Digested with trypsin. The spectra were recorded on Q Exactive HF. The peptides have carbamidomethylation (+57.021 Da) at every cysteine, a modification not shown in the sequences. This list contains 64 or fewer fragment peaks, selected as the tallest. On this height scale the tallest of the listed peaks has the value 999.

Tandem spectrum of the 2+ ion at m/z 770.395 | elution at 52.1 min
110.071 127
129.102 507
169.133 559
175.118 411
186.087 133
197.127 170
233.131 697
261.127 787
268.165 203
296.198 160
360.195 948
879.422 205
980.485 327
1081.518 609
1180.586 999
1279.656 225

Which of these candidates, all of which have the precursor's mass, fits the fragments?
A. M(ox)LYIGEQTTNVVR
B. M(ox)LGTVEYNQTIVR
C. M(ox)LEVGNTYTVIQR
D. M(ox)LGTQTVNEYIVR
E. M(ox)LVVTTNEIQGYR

M(ox)LVVTTNEIQGYR, listed as E. Series b and y, matched ions: 3 for A, 3 for B, 3 for C, 3 for D and 8 for E.

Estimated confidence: high
Peak labels: y(10) (1180.586), b(3) (360.195), b(2) (261.127), a(2) (233.131), y(9) (1081.518), y(1) (175.118), y(8) (980.485), y(11) (1279.656), y(7) (879.422), b(2)-CH4SO (197.127), b(3)-CH4SO (296.198), int QG (186.087)